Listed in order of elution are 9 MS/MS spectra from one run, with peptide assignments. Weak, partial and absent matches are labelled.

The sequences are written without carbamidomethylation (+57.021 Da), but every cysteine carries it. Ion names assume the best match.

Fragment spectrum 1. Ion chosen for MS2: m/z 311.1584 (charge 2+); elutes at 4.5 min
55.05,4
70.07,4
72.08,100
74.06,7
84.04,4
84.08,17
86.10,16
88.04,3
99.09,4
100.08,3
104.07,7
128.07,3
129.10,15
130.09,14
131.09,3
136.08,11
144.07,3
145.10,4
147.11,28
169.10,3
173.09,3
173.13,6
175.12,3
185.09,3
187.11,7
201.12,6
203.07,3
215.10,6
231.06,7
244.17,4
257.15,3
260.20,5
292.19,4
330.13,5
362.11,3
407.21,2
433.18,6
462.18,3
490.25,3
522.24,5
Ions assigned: no assignments
Assignment: none found

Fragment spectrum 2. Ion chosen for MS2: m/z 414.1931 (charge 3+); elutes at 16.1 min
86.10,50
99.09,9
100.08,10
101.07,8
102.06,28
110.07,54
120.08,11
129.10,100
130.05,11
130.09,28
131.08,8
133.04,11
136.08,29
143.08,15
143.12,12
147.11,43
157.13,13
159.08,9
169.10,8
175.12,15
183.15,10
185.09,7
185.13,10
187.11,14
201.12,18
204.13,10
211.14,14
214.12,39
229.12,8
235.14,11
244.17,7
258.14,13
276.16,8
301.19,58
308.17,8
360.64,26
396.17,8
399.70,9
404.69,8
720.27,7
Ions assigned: no assignments
Assignment: unassigned

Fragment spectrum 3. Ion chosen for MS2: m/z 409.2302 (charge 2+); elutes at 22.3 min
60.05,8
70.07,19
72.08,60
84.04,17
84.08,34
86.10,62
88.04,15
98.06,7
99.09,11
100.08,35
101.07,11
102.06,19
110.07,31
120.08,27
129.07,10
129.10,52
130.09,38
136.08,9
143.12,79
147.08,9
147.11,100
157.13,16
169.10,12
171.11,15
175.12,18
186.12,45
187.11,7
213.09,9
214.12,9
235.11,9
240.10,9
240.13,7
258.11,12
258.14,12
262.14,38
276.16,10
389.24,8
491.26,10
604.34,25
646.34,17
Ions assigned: no assignments
Assignment: no confident match

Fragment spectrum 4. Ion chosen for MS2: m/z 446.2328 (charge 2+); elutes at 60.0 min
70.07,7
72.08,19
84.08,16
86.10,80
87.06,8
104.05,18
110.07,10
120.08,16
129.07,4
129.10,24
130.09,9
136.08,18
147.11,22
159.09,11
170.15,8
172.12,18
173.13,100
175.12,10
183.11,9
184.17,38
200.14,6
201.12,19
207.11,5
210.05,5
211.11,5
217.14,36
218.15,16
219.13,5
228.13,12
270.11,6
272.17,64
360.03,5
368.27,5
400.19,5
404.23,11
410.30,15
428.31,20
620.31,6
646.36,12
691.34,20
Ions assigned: 147.11 (y1), 218.15 (y2), 404.23 (y3), 620.31 (y5), 691.34 (y6), 201.12 (b2), 129.10 (y1-H2O), 130.09 (y1-NH3), 200.14 (y2-H2O), 183.11 (b2-H2O), 173.13 (a2), 84.08 (imm(K-NH3)), 86.10 (imm(L/I)), 159.09 (imm(W))
Assignment: SLASEWAK
Confidence: good, 90%
Modifications: none
Explained intensity: 48%
Bonds covered: 5 of 7

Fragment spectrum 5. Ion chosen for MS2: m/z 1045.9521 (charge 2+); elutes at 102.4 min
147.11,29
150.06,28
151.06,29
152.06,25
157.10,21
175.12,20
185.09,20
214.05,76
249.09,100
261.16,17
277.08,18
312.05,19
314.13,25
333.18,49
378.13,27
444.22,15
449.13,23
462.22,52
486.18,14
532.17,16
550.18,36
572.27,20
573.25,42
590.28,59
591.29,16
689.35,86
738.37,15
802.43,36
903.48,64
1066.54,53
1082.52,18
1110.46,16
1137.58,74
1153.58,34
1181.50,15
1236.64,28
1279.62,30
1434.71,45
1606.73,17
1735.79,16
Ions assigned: no assignments
Assignment: none found

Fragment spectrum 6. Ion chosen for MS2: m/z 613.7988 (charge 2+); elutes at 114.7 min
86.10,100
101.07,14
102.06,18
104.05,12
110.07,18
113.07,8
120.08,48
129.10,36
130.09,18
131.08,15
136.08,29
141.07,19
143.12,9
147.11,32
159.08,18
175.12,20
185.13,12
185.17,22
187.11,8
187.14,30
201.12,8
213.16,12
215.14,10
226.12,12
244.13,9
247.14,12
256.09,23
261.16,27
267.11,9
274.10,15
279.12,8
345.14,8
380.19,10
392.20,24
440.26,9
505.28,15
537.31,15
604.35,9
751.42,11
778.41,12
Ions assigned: 147.11 (y1), 261.16 (y2), 392.20 (y3), 505.28 (y4), 604.35 (y5), 751.42 (y6), 159.08 (b2), 274.10 (b3), 345.14 (b4), 129.10 (y1-H2O), 130.09 (y1-NH3), 244.13 (y2-NH3), 141.07 (b2-H2O), 256.09 (b3-H2O), 131.08 (a2), 185.17 (internal VI-CO), 213.16 (internal VI), 247.14 (internal FV), 279.12 (internal MF), 86.10 (imm(L/I)), 104.05 (imm(M)), 120.08 (imm(F))
Assignment: GTDAMFVIMNK
Confidence: firm, 99%
Modifications: none
Explained intensity: 66%
Bonds covered: 9 of 10

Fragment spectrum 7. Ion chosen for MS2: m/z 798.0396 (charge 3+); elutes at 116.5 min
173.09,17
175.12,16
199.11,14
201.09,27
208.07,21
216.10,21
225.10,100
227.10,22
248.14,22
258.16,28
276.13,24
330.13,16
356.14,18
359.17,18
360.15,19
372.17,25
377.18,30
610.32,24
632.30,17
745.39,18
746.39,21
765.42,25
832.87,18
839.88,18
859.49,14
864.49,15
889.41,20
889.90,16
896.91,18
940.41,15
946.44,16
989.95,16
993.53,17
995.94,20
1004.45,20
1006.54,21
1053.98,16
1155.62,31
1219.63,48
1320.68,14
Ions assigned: no assignments
Assignment: no confident match

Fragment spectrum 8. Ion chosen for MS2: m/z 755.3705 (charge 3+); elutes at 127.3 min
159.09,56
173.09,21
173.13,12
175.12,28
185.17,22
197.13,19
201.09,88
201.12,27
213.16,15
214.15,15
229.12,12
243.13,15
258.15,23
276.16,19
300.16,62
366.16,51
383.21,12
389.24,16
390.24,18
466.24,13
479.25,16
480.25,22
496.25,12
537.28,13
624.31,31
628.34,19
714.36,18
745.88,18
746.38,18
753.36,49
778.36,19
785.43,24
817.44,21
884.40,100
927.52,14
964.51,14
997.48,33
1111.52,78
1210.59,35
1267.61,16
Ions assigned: no assignments
Assignment: not identified

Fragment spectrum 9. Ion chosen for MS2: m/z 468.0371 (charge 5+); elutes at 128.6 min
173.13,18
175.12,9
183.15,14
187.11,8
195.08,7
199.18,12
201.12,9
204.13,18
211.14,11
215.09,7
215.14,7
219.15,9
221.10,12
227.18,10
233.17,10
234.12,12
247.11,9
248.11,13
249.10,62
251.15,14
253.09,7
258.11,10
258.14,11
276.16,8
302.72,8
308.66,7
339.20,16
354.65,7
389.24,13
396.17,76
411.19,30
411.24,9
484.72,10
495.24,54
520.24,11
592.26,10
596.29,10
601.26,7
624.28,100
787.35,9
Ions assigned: 276.16 (y2), 389.24 (y3), 251.15 (b2), 411.19 (b7++), 484.72 (b8++), 520.24 (b9++), 258.14 (y2-H2O)
Assignment: LHGFNHDFALPDHMTTLLEK
Confidence: good, 90%
Modifications: none
Explained intensity: 14%
Bonds covered: 6 of 19

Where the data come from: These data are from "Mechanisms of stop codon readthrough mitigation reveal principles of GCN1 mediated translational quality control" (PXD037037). Species listed for the study: Caenorhabditis elegans and Homo sapiens. Peptides were generated by digestion with trypsin. Setup: Q Exactive HF, HCD.